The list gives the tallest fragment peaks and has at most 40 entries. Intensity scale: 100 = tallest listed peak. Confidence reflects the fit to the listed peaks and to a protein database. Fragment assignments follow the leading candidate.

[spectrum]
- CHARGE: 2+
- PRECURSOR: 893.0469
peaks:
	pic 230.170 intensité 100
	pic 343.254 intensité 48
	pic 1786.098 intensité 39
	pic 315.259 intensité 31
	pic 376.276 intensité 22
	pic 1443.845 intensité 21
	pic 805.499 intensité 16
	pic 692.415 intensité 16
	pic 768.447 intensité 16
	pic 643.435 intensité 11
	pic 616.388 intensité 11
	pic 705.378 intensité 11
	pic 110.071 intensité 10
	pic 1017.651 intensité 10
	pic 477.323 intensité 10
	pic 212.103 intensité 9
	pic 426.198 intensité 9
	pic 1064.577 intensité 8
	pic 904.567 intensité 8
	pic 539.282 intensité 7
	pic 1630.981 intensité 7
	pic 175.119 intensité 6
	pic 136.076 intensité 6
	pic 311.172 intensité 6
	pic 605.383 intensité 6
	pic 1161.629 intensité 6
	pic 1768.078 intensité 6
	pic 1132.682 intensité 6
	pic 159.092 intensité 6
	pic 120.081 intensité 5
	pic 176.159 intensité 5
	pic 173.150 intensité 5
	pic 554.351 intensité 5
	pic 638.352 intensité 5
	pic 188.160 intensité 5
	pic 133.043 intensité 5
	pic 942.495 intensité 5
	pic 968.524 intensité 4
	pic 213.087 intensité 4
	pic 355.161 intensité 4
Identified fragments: 376.276: y1 +K[+229.1629]; 477.323: y2 +T; 605.383: y3 +Q; 692.415: y4 +S; 805.499: y5 +L; 904.567: y6 +V; 1017.651: y7 +L; 1132.682: y8 +D; 343.254: b1 +[+229.1629]-L; 554.351: b3 +PN; 768.447: b5 +VD; 315.259: a1; 311.172: int(PNV); 426.198: int(PNVD); 539.282: int(PNVDL); 638.352: int(PNVDLV); 230.170: tag ion
Call: [+229.1629]-LPNVDLVLSQTK[+229.1629] - near certain, 99%
Mods: a TMT 6/10/11-plex tag on the N-terminus and a TMT 6/10/11-plex tag on K12
Theoretical neutral mass: 1784.0813 Da
Error: -1.2 ppm
Explained intensity: 62%
Backbone bonds with an ion: 10 of 11
Protein match: Laminin subunit beta-3 (LAMB3, Q13751)
Location: 942-953
Observed mass: 1784.079 Da
Residues whose order the peaks leave open: P2-N3

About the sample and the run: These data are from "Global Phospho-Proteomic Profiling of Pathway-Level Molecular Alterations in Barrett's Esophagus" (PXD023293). Derived from Homo sapiens. Experimental condition: material: esophageal biopsy; multiplexed: Barrett's esophagus, paired adjacent normal and non-Barrett's control biopsies. Enzymatic digestion was performed using trypsin. Analysis was carried out on Q Exactive HF-X. Fragment m/z values are singly charged equivalents where a charge could be assigned, and as recorded otherwise.